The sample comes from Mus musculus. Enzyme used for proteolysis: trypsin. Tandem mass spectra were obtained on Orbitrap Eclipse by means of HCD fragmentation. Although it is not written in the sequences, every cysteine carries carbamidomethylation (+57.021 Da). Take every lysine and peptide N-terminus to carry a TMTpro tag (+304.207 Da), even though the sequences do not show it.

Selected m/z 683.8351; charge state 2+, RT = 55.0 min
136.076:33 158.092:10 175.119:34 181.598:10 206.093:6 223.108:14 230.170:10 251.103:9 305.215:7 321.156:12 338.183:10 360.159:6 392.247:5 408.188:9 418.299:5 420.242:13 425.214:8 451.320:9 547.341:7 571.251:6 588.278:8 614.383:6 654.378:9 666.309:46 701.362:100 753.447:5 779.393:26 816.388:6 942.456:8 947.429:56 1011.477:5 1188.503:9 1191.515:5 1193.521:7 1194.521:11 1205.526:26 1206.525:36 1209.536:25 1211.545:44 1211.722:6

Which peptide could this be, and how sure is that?
DMDLYSYR
How sure: 99%
Runners-up: nothing close

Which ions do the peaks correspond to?
175.119	y1
338.183	y2
425.214	y3
588.278	y4
701.362	y5
816.388	y6
947.429	y7
420.242	b1
666.309	b3
779.393	b4
942.456	b5
158.092	y1-17
321.156	y2-17
408.188	y3-17
571.251	y4-17
1011.477	b6-18
392.247	a1
223.108	int. YS-28
251.103	int. YS
360.159	int. MDL
136.076	imm. Y
305.215	tag ion

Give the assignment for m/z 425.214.
Assignment for m/z 425.214: y3, i.e. the last 3 residues (SYR), charge 1+.

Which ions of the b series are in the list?
b1, b3, b4 and b5.

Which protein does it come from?
Methylmalonate-semialdehyde/malonate-semialdehyde dehydrogenase [acylating], mitochondrial (Aldh6a1, Q9EQ20), residues 166 to 173.

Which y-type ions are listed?
y1, y2, y3, y4, y5, y6 and y7.